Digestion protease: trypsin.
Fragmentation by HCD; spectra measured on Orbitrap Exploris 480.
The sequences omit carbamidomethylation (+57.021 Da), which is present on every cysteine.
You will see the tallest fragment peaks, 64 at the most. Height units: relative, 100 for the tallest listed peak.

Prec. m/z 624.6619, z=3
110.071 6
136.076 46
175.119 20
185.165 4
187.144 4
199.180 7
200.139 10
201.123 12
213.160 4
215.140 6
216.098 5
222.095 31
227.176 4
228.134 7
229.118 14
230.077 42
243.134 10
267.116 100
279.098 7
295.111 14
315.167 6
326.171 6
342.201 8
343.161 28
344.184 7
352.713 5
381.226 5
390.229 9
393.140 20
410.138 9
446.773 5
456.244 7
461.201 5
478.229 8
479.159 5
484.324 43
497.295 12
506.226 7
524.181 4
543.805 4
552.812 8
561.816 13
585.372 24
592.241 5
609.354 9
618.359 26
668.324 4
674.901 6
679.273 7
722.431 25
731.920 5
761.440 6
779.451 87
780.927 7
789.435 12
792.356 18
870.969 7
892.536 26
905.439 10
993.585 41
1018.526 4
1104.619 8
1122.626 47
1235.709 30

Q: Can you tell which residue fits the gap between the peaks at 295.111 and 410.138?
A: Delta = 115.027; match: aspartate (D) (residue mass 115.027).

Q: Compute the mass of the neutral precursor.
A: It comes to 1870.964 Da, via (m/z − 1.00728) × 3.

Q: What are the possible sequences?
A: MYDNILETIGHTPLVR
Estimated probability: 0.99

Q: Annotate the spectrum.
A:
| m/z | ion |
|---|---|
| 110.071 | imm(H) |
| 136.076 | imm(Y) |
| 175.119 | y(1) |
| 185.165 | internal-LV-CO |
| 187.144 | internal-TI-CO |
| 199.180 | internal-IL-CO |
| 200.139 | internal-NI-CO |
| 213.160 | internal-LV |
| 215.140 | internal-TI |
| 227.176 | internal-IL |
| 228.134 | internal-NI |
| 230.077 | internal-DN |
| 243.134 | internal-LE |
| 267.116 | a(2) |
| 279.098 | internal-YD |
| 295.111 | b(2) |
| 326.171 | internal-LET-H2O |
| 343.161 | internal-DNI |
| 344.184 | internal-LET |
| 352.713 | y(6)-H2O++ |
| 381.226 | y(7)-H2O++ |
| 390.229 | y(7)++ |
| 393.140 | internal-YDN |
| 410.138 | b(3) |
| 446.773 | y(8)++ |
| 456.244 | internal-DNIL |
| 484.324 | y(4) |
| 497.295 | y(9)++ |
| 506.226 | internal-YDNI |
| 524.181 | b(4) |
| 552.812 | y(10)-H2O++ |
| 561.816 | y(10)++ |
| 585.372 | y(5) |
| 609.354 | y(11)-H2O++ |
| 618.359 | y(11)++ |
| 674.901 | y(12)++ |
| 722.431 | y(6) |
| 731.920 | y(13)++ |
| 761.440 | y(7)-H2O |
| 779.451 | y(7) |
| 780.927 | y(14)-NH3++ |
| 789.435 | y(14)++ |
| 870.969 | y(15)++ |
| 892.536 | y(8) |
| 993.585 | y(9) |
| 1104.619 | y(10)-H2O |
| 1122.626 | y(10) |
| 1235.709 | y(11) |
Apparently also in the isolation window: DLLILEDEMR/2 at m/z 623.82, with b(2) 229.118, b(3) 342.201, y(5) 679.273, y(6) 792.356, y(7) 905.439, y(8) 1018.526